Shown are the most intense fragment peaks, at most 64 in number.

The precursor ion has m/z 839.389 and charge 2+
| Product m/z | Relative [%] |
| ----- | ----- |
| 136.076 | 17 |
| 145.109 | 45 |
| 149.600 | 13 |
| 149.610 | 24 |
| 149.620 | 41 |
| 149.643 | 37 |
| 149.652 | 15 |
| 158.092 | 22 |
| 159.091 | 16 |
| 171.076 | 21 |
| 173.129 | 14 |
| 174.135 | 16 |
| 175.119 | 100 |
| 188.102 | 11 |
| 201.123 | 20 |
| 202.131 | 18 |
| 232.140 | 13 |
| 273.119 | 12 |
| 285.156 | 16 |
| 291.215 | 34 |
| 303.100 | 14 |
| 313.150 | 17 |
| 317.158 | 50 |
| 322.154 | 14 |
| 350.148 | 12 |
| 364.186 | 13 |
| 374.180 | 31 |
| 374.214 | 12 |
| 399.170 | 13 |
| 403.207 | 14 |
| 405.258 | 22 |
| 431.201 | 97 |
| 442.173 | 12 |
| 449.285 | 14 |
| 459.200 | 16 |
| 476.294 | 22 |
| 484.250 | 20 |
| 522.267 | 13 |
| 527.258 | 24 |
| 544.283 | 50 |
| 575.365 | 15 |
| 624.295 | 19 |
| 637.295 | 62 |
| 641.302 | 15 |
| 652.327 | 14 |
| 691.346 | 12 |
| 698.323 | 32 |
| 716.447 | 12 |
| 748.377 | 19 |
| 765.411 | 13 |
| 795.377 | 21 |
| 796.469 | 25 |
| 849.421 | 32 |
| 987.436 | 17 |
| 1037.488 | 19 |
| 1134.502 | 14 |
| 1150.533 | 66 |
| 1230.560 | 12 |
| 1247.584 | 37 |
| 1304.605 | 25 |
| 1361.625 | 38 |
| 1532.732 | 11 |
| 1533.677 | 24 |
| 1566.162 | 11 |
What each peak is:
  175.12 y1+ +R
  232.14 y2+ +G
  374.21 y4+ +AA
  544.28 y6+ +P(ox)G
  691.35 y7+ +F
  748.38 y8+ +G
  849.42 y9+ +T
  1037.49 y11+ +GM
  1150.53 y12+ +P(ox)
  1247.58 y13+ +P
  624.30 y13++
  1304.61 y14+ +G
  1361.63 y15+ +G
  202.13 b1+ +(itraq4)-G
  317.16 b2+ +D
  374.18 b3+ +G
  431.20 b4+ +G
  641.30 b6+ +PP(ox)
  698.32 b7+ +G
  987.44 b10+ +MTG
  1134.50 b11+ +F
  158.09 y1-NH3+
  527.26 y6-NH3+
  1230.56 y13-NH3+
  174.14 a1+
  403.21 a4+
  171.08 internal P(ox)G
  313.15 internal P(ox)GAA
  399.17 internal PP(ox)GM
  145.11 whole tag
Putative peptide: (itraq4)-GDGGPP(ox)GMTGFP(ox)GAAGR, probability 0.75
Precursor neutral mass: 1676.763 Da

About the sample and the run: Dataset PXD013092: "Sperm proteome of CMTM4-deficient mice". The sample originates from Mus musculus. Sample conditions: material: sperm; itraq mix: Cmtm4 knockout and wild type. Enzymatic digestion was performed using trypsin. Acquired on Q Exactive.